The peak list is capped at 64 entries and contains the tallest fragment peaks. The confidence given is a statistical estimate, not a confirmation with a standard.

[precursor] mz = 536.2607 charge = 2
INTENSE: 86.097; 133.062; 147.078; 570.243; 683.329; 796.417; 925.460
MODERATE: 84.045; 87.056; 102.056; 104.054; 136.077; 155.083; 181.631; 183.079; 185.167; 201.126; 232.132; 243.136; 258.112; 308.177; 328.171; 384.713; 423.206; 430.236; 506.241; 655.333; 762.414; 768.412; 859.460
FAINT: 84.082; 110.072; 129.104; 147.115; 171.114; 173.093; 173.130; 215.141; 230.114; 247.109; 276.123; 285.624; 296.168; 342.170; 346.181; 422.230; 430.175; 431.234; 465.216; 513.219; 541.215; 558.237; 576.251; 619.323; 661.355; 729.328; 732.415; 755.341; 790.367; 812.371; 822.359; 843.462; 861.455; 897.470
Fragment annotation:
| m/z | ion |
|---|---|
| 147.078 | y2 +AG |
| 276.123 | y3 +E |
| 171.114 | b2 +AV |
| 308.177 | b3 +H |
| 423.206 | b4 +D |
| 570.243 | b5 +M[+15.9949] |
| 285.624 | b5++ |
| 683.329 | b6 +I |
| 342.170 | b6++ |
| 796.417 | b7 +I |
| 925.460 | b8 +E |
| 258.112 | y3-H2O |
| 506.241 | b5-CH4SO |
| 732.415 | b7-CH4SO |
| 861.455 | b8-CH4SO |
| 655.333 | a6 |
| 215.141 | internal IE-CO |
| 243.136 | internal IE |
| 513.219 | internal HDM[+15.9949]I |
| 84.045 | imm E-H2O |
| 86.097 | imm L/I |
| 102.056 | imm E |
| 104.054 | imm M |
| 110.072 | imm H |
Candidates, best first: {"AVHDM[+15.9949]IIEAG": "99%"}
Modifications: oxidation on M5
Elemental formula: C45H74N12O16S
Monoisotopic mass: 1070.5066 Da
Explained intensity: 52%
Termini: one end was not made by the enzyme
Stretches of unproven order: A1-V2, A9-G10

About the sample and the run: Source species: Arabidopsis thaliana. Sample conditions: genotype: DCS1 overexpression (YFP tag); treatment: immunoprecipitation bait DCS1 (YFP tag). Peptides were produced with trypsin as the protease. Spectra were recorded on Orbitrap Fusion using HCD fragmentation.